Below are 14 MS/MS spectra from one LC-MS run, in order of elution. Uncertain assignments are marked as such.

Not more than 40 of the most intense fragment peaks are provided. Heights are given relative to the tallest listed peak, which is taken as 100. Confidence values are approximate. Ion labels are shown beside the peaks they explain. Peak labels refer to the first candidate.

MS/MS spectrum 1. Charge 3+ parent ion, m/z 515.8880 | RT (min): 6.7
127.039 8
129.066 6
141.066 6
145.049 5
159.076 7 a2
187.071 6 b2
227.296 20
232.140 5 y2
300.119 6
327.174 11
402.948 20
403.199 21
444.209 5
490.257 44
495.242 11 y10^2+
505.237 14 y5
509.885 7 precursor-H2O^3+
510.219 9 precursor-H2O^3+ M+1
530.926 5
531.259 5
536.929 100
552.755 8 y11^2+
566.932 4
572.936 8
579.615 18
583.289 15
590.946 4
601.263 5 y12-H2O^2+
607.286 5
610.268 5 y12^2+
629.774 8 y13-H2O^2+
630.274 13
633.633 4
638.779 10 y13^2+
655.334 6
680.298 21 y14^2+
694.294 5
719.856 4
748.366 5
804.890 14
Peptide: GET(-h2o)GDDGRDGVGSEGR
Confidence: unlikely
Lower-ranked matches: GETGD(-h2o)DGRDGVGSEGR [unlikely]
The site of the modification is ambiguous.
Observed mass: 1544.642 Da

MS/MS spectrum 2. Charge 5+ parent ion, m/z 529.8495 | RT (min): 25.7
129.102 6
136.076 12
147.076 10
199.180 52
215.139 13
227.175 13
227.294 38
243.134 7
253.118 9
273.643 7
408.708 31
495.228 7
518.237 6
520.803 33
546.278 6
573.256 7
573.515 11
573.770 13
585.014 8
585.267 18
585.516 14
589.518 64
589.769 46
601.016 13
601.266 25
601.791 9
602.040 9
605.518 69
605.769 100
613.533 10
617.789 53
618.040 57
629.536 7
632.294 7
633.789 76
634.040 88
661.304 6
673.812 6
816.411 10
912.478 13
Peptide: no reliable match
Observed mass: 2644.211 Da

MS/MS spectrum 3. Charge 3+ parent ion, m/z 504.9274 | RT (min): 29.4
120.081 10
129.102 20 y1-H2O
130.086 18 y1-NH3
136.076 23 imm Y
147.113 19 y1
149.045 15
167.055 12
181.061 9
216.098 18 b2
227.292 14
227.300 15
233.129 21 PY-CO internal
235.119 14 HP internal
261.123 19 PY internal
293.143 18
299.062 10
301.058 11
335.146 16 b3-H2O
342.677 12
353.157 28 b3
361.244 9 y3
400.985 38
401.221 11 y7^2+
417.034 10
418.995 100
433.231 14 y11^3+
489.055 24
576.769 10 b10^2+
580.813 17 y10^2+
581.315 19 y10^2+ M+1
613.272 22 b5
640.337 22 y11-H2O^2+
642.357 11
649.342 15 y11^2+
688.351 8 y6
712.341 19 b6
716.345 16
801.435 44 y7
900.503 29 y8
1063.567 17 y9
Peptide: SQHPYVLT(-h2o)EDTLK
Confidence: unlikely
Lower-ranked matches: SQHPYVLTED(-h2o)TLK [unlikely]; SQHPYVLTE(-h2o)DTLK [unlikely]
The site of the modification is ambiguous.
Observed mass: 1511.760 Da

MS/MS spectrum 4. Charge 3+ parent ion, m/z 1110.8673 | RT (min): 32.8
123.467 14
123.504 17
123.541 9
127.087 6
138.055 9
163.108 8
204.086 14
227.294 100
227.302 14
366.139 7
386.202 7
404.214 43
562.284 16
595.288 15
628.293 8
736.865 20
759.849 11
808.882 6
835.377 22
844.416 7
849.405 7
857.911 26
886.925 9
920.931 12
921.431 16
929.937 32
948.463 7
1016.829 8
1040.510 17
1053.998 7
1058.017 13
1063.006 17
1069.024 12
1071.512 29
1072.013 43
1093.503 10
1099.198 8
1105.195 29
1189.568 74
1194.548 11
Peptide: no peptide assigned
Observed mass: 3329.580 Da

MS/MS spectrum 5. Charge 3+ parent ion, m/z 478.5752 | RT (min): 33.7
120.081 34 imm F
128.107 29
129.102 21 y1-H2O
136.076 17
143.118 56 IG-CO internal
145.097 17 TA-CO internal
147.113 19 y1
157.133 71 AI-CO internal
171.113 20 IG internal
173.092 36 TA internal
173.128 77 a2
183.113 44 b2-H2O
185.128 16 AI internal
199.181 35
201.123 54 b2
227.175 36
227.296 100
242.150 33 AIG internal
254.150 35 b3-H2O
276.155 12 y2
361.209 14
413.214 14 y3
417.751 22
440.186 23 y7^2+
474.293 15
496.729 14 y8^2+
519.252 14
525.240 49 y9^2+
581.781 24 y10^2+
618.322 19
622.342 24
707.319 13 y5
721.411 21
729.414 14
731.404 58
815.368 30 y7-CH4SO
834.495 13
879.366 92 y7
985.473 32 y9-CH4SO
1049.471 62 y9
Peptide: VTAIGIGDM(ox)FHEK
Confidence: confident
Lower-ranked matches: none found
Bonds covered: 9 of 12
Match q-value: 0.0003
Observed mass: 1432.704 Da

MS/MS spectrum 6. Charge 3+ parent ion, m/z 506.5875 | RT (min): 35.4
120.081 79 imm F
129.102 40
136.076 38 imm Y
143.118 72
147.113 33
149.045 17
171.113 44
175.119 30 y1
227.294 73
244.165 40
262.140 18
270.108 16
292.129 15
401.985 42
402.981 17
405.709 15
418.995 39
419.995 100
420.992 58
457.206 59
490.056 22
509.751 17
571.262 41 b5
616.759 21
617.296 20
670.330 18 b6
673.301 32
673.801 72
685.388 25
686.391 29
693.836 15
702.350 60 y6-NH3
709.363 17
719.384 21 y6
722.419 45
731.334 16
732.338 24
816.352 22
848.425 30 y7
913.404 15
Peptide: HNYGVVESFT(-h2o)VQR
Confidence: unlikely
Lower-ranked matches: HNYGVVES(-h2o)FTVQR [unlikely]
The site of the modification is ambiguous.
Observed mass: 1516.741 Da

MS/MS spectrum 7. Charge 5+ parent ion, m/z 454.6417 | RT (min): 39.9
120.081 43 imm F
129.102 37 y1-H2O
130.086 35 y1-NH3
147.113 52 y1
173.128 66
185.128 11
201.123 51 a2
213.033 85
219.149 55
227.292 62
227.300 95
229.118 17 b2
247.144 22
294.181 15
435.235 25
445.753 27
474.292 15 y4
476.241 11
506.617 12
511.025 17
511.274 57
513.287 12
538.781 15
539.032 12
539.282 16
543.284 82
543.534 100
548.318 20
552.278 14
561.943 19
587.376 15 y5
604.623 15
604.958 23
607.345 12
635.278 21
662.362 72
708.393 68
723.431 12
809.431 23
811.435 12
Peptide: VESRFDEHQSKPEILN(deam)LVK
Confidence: possible
Lower-ranked matches: none found
Observed mass: 2268.172 Da

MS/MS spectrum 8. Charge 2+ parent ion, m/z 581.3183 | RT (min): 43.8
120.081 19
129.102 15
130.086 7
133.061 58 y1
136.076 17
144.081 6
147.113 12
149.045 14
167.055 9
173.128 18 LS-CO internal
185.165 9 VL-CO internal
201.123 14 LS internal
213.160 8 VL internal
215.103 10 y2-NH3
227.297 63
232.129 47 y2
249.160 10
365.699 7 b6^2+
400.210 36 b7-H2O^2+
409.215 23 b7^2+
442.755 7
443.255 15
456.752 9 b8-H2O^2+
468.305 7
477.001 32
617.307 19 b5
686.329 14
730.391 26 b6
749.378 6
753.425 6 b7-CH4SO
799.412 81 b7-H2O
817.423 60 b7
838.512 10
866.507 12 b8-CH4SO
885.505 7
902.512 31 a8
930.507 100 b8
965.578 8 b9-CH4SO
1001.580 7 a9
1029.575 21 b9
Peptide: M(ox)RDVVLSIVN
Confidence: confident
Lower-ranked matches: none found
Bonds covered: 5 of 9
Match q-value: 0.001
Observed mass: 1160.622 Da

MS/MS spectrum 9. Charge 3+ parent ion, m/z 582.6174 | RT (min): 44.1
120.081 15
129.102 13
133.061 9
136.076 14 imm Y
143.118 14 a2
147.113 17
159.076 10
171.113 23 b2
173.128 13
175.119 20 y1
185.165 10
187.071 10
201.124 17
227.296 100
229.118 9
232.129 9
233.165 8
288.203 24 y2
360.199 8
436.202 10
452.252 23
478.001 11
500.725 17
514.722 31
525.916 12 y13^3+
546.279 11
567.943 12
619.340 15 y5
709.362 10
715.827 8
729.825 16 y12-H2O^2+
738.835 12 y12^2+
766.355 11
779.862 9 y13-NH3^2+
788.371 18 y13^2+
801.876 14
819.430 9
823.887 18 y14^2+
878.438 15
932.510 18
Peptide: VAVVTYNNEVTTEIR and a calcium ion in place of two protons (+37.947 Da), position not fixed by the fragments
Confidence: possible
Lower-ranked matches: none found
Observed mass: 1744.830 Da

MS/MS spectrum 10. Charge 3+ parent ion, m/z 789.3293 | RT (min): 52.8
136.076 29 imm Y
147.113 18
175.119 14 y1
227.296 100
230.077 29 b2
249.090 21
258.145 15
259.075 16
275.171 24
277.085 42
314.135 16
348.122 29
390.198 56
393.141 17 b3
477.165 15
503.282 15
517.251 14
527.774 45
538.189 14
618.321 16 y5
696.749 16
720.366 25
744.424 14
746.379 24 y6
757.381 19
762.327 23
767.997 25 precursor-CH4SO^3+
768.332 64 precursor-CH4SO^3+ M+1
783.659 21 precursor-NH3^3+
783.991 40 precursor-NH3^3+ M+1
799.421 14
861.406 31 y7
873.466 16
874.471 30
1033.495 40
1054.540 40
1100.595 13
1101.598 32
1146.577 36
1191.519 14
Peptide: NDYATM(ox)LPDSTEIDQDTINR, carrying a calcium ion in place of two protons (+37.947 Da) at an undetermined site
Confidence: unlikely
Lower-ranked matches: none found
Observed mass: 2364.966 Da

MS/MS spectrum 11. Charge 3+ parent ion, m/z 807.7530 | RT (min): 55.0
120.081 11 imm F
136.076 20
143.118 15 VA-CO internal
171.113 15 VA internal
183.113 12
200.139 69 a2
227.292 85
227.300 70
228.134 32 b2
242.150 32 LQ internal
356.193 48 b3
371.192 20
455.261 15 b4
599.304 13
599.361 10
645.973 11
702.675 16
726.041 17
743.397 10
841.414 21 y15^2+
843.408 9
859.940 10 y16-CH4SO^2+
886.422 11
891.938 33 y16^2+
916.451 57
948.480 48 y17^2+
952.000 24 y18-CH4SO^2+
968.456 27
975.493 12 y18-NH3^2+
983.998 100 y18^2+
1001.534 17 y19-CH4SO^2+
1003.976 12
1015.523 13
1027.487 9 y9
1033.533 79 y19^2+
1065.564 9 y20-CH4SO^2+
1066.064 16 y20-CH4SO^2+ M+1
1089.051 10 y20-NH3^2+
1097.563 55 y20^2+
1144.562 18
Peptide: NLQVALTSKQ(-nh3)QSLETAM(ox)SFVAR
Confidence: unlikely
Lower-ranked matches: NLQVALTSKQQ(-nh3)SLETAM(ox)SFVAR [unlikely]
The site of the modification is ambiguous.
Observed mass: 2420.237 Da

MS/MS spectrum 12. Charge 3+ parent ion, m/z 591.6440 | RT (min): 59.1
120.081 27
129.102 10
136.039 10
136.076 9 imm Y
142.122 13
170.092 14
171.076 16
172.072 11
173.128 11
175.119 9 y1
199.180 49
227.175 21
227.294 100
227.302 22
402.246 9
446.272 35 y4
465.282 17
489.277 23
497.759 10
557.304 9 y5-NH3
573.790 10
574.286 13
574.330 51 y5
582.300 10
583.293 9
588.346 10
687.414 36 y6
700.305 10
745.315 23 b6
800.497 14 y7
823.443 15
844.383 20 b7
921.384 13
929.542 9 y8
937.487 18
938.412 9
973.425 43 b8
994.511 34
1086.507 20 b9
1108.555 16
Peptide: LHYSDEVEIIQGLTR
Confidence: confident
Lower-ranked matches: none found
Bonds covered: 7 of 14
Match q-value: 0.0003
Observed mass: 1771.910 Da

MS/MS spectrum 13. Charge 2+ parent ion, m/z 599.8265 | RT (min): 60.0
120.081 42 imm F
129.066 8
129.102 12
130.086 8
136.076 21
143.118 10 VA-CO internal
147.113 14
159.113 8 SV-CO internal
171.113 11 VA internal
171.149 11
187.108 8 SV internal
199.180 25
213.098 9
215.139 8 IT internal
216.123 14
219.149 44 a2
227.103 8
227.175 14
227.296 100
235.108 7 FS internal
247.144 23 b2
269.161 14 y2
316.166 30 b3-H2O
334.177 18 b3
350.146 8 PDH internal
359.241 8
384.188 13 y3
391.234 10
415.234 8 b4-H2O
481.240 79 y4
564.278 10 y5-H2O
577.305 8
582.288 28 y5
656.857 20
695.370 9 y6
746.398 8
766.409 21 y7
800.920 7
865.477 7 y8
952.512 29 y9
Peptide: VFSVAITPDHL
Confidence: confident
Lower-ranked matches: none found
Bonds covered: 8 of 10
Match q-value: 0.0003
Observed mass: 1197.638 Da

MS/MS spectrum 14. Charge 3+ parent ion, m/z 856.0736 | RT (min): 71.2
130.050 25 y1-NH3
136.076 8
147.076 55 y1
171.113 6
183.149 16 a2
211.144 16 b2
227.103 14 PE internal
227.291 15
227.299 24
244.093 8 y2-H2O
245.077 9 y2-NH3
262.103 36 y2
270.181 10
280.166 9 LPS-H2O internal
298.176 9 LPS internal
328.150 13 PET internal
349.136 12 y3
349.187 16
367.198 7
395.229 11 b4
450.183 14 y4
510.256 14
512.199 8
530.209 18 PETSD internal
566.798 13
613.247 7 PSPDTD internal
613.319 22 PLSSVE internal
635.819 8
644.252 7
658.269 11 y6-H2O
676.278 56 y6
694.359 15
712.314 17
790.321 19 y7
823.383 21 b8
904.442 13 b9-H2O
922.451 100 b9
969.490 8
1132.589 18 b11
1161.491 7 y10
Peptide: PLPSPDTDVPLSSVEIENPETSDQ
Confidence: confident
Lower-ranked matches: none found
Bonds covered: 12 of 23
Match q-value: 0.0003
Observed mass: 2565.199 Da

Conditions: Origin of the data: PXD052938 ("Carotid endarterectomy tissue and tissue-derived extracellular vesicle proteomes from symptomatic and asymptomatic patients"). Source species: Homo sapiens. Tissue was pulverised and extracted in RIPA buffer. EVs were isolated by collagenase digestion, size exclusion chromatography and density gradient ultracentrifugation. Digestion used the PreOmics iST kit (Lys-C/trypsin). Label-free LC-MS/MS was run on an Orbitrap Exploris 480. Proteins were subjected to digestion with trypsin. The instrument in this experiment was Orbitrap Exploris 480; ions were fragmented by HCD.